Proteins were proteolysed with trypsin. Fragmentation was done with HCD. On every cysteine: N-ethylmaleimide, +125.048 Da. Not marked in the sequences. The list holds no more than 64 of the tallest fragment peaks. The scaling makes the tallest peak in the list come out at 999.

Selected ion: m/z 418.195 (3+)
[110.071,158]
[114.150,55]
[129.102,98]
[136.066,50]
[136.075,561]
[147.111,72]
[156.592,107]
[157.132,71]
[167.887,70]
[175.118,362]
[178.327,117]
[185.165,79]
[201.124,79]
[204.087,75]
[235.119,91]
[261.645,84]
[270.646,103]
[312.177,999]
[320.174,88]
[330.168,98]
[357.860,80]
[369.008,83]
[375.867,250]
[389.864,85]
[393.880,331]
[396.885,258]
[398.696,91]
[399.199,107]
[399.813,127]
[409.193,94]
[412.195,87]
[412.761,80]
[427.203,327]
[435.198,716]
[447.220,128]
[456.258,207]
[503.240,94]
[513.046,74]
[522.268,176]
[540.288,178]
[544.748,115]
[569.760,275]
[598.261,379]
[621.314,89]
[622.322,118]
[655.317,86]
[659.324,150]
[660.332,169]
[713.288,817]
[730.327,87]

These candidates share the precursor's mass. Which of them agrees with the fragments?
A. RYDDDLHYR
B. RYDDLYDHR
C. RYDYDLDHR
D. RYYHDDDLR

Answer: C
b and y ions matched in the spectrum: 3 for A, 6 for B, 11 for C and 2 for D.

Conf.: near certain, 99%
Fragment matches: 110.071 (immonium H); 136.075 (immonium Y); 156.592 (y2++); 175.118 (y1+); 261.645 (y4-H2O++); 270.646 (y4++); 312.177 (y2+); 320.174 (b2+); 409.193 (y3-H2O+); 412.195 (p-H2O+++); 427.203 (y3+); 435.198 (b3+); 540.288 (y4+); 598.261 (b4+); 655.317 (y5+); 713.288 (b5+)